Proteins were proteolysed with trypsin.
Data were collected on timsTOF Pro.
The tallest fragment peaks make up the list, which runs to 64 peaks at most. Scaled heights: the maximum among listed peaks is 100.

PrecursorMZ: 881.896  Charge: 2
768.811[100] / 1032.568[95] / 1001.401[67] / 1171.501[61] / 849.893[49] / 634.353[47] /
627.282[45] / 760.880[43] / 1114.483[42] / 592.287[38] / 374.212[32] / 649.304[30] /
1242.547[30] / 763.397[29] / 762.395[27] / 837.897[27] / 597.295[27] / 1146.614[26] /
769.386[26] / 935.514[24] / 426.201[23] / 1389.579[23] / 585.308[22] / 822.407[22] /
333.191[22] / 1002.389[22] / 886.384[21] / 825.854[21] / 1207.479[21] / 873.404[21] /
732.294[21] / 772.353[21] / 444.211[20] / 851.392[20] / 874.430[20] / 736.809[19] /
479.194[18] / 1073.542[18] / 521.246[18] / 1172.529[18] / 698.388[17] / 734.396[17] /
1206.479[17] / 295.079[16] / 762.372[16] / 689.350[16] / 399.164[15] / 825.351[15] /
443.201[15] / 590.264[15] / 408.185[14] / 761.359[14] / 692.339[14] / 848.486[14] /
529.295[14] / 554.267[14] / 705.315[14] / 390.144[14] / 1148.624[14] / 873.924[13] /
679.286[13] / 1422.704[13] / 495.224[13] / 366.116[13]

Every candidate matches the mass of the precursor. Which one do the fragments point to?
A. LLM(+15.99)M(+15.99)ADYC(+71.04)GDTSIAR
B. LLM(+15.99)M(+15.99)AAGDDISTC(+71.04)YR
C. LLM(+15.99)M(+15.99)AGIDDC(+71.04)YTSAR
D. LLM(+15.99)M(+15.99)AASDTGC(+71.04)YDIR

LLM(+15.99)M(+15.99)AGIDDC(+71.04)YTSAR, choice C. The number of matched b and y ions is 8 for A, 8 for B, 15 for C and 8 for D.

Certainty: 0.99
Explained peaks: 333.191 (y3 +SAR), 597.295 (y5 +YT), 886.384 (y7 +DC(+71.04)), 1001.401 (y8 +D), 1114.483 (y9 +I), 1171.501 (y10 +G), 1242.547 (y11 +A), 1389.579 (y12 +M(+15.99)), 768.811 (y13 2+ +M(+15.99)), 825.351 (y14 2+ +L), 374.212 (b3 +LLM(+15.99)), 521.246 (b4 +M(+15.99)), 592.287 (b5 +A), 649.304 (b6 +G), 762.395 (b7 +I), 736.809 (y13-CH4SO 2+), 585.308 (b6-CH4SO), 698.388 (b7-CH4SO), 734.396 (a7), 849.893 (prec-CH4SO 2+), 366.116 (internal M(+15.99)M(+15.99)A), 825.854 (y14 2+ iso1)
Further peaks fit a co-eluting peptide: EVNTC(+71.04)NPSTITGTLSR, charge 2, m/z 882.43; its peaks: 444.211 (b4), 634.353 (y6), 848.486 (y8), 935.514 (y9), 1032.568 (y10), 1146.614 (y11)